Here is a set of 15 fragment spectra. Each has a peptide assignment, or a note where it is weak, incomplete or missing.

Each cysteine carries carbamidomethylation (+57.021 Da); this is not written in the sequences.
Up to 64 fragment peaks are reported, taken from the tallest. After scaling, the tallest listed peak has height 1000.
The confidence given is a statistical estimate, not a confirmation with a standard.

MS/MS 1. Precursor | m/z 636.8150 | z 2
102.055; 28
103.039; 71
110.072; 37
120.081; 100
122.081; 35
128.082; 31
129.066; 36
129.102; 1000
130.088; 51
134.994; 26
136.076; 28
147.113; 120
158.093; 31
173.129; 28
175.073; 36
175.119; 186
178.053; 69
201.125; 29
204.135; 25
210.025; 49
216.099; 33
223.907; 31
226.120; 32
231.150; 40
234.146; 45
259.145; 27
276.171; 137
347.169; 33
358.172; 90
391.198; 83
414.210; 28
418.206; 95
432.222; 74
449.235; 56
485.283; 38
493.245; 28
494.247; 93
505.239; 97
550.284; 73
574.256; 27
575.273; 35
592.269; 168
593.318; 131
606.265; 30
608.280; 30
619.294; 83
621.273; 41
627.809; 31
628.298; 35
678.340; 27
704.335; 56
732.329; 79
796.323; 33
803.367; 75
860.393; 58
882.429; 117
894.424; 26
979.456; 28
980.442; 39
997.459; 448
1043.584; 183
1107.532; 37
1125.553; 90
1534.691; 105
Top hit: KFDEIFQAM(+15.99)K
P(correct): 30%
Measured neutral mass: 1271.615 Da
Interpreted peaks: 102.055 -> E immonium, 120.081 -> F immonium, 129.102 -> y1-H2O, 130.088 -> y1-NH3, 147.113 -> y1, 259.145 -> b2-NH3, 276.171 -> b2, 347.169 -> int(FQA), 391.198 -> b3, 493.245 -> y4, 627.809 -> p-H2O(2+), 979.456 -> y8-H2O, 980.442 -> y8-NH3, 997.459 -> y8

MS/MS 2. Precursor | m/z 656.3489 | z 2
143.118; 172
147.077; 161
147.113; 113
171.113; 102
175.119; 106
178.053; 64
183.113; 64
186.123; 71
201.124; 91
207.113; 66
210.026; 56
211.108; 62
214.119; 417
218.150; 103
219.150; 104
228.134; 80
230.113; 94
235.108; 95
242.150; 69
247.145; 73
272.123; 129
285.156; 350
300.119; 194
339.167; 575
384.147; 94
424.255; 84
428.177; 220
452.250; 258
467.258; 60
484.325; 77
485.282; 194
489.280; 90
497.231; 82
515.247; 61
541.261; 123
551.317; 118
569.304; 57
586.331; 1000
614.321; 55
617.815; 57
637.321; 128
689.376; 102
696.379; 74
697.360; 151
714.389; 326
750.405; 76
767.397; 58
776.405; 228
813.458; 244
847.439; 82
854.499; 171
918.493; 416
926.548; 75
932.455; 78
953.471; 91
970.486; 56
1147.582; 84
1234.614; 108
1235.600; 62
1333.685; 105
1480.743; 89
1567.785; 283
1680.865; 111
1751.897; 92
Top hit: unidentified
Measured neutral mass: 1310.683 Da

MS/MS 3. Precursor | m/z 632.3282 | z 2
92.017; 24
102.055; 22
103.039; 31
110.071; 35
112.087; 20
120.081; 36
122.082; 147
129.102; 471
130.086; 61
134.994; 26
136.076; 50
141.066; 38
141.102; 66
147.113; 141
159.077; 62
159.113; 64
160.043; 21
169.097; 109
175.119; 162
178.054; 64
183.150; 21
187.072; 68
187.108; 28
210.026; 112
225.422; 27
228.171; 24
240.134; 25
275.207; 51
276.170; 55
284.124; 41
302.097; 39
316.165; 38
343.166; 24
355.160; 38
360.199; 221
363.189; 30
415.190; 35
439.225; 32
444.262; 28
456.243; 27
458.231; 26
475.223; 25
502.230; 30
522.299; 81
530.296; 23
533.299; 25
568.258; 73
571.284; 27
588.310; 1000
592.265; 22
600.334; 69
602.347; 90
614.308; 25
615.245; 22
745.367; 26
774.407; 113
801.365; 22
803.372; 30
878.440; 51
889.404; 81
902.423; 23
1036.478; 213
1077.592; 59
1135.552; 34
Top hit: KVFGSGNNSTPR
P(correct): 65%
Measured neutral mass: 1262.642 Da
Interpreted peaks: 112.087 -> R-NH3 immonium, 120.081 -> F immonium, 175.119 -> y1, 228.171 -> b2, 745.367 -> y7, 889.404 -> y9, 1036.478 -> y10, 1135.552 -> y11

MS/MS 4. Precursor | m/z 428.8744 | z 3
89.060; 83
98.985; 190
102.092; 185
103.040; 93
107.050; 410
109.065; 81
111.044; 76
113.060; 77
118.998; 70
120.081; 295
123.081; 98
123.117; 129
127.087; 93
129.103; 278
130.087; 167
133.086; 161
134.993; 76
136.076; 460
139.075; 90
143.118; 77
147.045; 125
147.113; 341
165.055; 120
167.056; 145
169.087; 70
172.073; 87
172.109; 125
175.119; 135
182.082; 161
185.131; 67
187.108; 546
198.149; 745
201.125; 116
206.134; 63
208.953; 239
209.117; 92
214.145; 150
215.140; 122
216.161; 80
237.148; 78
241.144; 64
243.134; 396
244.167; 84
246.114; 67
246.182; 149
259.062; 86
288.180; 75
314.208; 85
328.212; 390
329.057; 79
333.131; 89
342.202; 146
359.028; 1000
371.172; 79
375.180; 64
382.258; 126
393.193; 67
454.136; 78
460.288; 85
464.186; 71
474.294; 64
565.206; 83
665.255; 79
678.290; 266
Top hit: no reliable match
Measured neutral mass: 1283.601 Da

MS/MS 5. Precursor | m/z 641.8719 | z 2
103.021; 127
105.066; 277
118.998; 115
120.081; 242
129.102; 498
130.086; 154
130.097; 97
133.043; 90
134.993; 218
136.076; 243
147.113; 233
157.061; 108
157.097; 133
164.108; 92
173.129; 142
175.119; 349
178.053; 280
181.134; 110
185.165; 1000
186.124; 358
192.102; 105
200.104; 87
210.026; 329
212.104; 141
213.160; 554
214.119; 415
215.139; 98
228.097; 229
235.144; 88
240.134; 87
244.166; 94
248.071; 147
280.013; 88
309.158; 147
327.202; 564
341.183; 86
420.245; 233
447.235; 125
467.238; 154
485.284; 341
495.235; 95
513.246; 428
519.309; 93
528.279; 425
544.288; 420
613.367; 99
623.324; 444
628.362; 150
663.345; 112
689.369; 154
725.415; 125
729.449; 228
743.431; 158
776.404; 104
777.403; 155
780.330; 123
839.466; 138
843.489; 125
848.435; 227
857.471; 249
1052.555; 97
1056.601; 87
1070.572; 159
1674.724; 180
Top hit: not identified
Measured neutral mass: 1281.729 Da

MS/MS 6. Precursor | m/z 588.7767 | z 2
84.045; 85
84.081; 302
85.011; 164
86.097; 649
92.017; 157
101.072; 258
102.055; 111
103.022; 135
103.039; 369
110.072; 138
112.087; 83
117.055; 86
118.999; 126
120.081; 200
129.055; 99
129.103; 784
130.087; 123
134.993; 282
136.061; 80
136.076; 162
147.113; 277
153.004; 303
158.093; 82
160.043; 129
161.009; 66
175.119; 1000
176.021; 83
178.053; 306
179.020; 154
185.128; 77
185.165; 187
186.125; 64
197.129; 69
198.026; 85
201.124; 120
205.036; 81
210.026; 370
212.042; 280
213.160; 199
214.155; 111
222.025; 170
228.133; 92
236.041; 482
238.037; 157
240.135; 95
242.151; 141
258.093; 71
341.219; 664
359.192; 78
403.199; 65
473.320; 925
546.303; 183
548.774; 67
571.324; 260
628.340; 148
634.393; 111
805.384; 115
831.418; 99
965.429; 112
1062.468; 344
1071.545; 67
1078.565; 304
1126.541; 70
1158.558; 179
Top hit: not identified
Measured neutral mass: 1175.539 Da

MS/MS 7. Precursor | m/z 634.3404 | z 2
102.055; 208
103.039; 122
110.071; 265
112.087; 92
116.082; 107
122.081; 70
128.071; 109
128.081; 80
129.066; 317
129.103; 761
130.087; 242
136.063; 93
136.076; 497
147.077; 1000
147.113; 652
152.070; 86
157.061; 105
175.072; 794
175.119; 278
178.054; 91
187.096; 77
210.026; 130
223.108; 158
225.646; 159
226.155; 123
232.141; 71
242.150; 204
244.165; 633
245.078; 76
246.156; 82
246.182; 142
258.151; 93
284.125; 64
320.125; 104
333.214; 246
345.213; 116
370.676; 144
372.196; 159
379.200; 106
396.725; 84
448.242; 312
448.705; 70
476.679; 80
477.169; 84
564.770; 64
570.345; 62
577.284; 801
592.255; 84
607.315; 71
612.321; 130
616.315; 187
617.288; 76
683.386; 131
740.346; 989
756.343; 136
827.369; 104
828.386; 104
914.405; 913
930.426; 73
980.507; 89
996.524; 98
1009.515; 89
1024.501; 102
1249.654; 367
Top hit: no confident match
Measured neutral mass: 1266.666 Da

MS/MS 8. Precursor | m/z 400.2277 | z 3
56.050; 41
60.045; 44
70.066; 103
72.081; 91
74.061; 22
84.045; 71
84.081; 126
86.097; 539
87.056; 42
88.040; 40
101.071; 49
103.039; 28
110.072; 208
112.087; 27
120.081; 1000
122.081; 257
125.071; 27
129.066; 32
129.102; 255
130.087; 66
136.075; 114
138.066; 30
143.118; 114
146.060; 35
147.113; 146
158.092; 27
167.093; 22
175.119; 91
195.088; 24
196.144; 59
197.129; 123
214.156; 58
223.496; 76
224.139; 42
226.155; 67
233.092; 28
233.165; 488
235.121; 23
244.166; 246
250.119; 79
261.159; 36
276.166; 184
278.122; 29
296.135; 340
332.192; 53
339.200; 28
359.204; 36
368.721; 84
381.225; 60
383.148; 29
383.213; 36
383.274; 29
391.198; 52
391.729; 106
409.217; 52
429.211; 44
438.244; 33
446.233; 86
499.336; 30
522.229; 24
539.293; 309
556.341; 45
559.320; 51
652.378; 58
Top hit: unidentified
Measured neutral mass: 1197.661 Da

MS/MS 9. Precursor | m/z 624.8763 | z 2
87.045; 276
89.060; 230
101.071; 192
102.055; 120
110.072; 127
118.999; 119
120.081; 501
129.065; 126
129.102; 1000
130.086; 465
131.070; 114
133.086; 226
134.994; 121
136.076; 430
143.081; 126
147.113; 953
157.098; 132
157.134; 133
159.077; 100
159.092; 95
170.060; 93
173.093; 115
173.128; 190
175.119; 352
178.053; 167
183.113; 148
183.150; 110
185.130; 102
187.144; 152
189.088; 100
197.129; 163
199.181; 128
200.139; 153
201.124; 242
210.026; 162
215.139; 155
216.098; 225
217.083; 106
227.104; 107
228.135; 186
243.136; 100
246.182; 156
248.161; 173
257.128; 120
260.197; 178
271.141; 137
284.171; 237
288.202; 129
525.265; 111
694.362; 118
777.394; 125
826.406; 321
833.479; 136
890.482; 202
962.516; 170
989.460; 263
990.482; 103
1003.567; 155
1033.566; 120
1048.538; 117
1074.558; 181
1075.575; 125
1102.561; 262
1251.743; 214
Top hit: none found
Measured neutral mass: 1247.738 Da

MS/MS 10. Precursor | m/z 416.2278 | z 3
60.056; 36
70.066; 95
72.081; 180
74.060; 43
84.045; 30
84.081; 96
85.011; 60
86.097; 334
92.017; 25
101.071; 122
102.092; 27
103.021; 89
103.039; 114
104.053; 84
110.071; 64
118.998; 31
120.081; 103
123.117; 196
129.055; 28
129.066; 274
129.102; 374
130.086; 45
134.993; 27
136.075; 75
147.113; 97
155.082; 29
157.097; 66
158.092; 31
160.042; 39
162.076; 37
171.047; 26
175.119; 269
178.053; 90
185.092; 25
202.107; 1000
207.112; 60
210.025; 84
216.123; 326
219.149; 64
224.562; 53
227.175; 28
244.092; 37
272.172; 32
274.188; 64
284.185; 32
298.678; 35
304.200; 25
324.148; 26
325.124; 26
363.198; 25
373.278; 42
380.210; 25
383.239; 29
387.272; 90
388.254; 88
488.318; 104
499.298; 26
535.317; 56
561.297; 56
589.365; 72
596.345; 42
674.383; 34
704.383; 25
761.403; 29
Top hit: unknown
Measured neutral mass: 1245.662 Da

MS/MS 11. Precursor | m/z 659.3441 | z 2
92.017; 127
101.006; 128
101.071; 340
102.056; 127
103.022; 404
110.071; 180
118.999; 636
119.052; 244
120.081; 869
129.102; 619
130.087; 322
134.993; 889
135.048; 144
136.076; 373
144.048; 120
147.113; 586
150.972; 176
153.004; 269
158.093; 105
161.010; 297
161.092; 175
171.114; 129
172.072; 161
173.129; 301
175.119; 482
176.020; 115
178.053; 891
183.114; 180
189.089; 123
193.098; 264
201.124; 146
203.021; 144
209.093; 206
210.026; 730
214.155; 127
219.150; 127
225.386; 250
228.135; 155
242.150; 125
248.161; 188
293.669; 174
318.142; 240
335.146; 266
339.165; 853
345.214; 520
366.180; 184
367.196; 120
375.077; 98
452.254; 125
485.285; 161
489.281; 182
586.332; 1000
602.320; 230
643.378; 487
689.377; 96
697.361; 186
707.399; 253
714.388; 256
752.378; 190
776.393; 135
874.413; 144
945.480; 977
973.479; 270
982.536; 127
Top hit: no reliable match
Measured neutral mass: 1316.674 Da

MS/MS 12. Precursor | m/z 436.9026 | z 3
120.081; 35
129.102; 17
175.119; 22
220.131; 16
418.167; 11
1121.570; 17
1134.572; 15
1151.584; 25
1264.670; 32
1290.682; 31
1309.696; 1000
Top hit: no confident match
Measured neutral mass: 1307.686 Da

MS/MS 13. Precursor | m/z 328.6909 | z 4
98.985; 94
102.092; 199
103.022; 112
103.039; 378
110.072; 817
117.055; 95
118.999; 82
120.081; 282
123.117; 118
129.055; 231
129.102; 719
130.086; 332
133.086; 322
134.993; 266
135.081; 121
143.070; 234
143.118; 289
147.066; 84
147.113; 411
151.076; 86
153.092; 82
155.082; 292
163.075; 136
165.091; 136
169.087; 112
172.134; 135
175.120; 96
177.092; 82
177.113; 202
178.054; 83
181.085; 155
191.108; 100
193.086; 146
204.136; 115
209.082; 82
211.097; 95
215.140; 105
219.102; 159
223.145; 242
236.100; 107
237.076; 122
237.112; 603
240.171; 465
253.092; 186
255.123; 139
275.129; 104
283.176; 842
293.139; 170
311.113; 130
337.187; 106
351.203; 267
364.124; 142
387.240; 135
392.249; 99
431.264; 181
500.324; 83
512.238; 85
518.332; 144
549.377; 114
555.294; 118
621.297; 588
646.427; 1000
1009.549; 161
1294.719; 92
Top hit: none found
Measured neutral mass: 1310.734 Da

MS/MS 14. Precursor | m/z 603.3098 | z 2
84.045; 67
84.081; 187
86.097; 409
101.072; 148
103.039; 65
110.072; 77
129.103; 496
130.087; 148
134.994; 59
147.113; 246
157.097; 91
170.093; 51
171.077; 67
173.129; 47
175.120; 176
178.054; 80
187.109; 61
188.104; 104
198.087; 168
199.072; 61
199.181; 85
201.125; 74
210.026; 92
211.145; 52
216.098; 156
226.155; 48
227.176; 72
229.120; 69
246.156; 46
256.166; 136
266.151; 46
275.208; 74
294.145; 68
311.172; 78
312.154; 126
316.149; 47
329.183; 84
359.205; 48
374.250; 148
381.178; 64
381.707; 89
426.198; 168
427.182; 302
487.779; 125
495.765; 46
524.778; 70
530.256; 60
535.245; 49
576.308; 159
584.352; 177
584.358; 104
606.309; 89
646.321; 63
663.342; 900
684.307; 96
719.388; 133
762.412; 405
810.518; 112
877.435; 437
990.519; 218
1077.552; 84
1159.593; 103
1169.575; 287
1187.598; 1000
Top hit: QSIEEPSFLR
P(correct): 65%
Measured neutral mass: 1204.605 Da
Interpreted peaks: 84.045 -> E-H2O immonium, 86.097 -> L/I immonium, 101.072 -> a1, 175.120 -> y1, 188.104 -> a2, 198.087 -> b2-H2O, 199.072 -> b2-NH3, 216.098 -> b2, 311.172 -> b3-H2O, 312.154 -> b3-NH3, 329.183 -> b3, 495.765 -> y8(2+), 684.307 -> b6, 877.435 -> y7, 990.519 -> y8, 1077.552 -> y9

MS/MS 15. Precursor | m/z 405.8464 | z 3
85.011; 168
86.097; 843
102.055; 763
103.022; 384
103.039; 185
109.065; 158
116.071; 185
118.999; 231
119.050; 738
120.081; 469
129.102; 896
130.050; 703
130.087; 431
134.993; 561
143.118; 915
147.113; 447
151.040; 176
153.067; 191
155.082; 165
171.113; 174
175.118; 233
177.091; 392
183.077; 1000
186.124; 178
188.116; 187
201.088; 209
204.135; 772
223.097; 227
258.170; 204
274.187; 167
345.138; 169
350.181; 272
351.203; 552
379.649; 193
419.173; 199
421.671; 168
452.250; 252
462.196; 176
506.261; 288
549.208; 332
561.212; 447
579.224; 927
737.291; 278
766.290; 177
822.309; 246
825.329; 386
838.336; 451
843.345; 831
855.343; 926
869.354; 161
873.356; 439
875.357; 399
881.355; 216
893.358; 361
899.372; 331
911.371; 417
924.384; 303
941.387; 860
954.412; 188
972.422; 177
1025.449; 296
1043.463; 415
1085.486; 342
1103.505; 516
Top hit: not identified
Measured neutral mass: 1214.517 Da

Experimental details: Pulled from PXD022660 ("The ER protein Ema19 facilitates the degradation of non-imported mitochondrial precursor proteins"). Species in the dataset: Chlamydomonas reinhardtii and Saccharomyces cerevisiae. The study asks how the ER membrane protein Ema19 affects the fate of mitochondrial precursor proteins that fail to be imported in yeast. Yeast grown in full glucose medium, glass-bead lysis, GFP-Trap pull-down, on-bead trypsin digest, C18 stage tips; 30 cm C18 column, 90 min gradient, Q Exactive HF, data-dependent top15 HCD. The enzyme used for digestion was trypsin. The peptides were measured on Q Exactive HF. Fragments with a clear isotope pattern were recalculated as singly charged ions.